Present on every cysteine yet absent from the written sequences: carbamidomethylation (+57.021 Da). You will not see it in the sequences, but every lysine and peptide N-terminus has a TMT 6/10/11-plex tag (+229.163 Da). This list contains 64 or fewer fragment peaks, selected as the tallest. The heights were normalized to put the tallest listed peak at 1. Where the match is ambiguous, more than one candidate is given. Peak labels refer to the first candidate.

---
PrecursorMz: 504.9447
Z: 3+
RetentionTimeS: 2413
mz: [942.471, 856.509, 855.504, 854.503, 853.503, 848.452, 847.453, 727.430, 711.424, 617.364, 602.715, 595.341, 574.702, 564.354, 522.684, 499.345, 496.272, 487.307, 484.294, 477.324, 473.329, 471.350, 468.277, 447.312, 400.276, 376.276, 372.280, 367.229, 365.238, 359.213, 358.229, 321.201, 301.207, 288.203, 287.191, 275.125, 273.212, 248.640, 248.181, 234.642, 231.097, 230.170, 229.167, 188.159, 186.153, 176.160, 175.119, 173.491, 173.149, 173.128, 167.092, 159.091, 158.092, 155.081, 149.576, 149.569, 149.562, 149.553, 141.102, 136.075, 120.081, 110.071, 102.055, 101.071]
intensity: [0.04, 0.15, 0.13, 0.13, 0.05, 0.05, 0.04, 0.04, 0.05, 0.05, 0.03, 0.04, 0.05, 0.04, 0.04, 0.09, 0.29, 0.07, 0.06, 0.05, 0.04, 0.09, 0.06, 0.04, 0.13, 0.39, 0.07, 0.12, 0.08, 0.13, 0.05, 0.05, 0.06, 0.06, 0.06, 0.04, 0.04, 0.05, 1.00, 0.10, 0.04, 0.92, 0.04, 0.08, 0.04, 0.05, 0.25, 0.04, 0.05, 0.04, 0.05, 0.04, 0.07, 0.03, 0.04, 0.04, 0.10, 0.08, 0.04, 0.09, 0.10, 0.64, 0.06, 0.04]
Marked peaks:
| m/z | ion |
|---|---|
| 102.055 | imm(E) |
| 110.071 | imm(H) |
| 158.092 | y1-NH3 |
| 175.119 | y1 |
| 230.170 | cleaved tag |
| 248.640 | b2^2 |
| 359.213 | b1 |
| 468.277 | a2 |
| 496.272 | b2 |
| 595.341 | b3 |
| 617.364 | y5 |
| 847.453 | y7 |
Candidate peptides:
#1 EHVATEISIER: very strong, 99%
Chemical formula: C62[13C]4H110N17[15N]O22; Matched intensity: 37%; Bonds covered: 6 of 10; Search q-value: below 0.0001; Neutral mass: 1511.812 Da; Order not shown by the fragments: T5-E6, I7-E10

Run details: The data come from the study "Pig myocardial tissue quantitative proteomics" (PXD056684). Material from Sus scrofa domesticus was analysed. Recorded for this sample: strain: Large White; material: myocardial tissue. Peptides were produced with trypsin as the protease. Tandem mass spectra were obtained on Orbitrap Fusion by means of HCD fragmentation.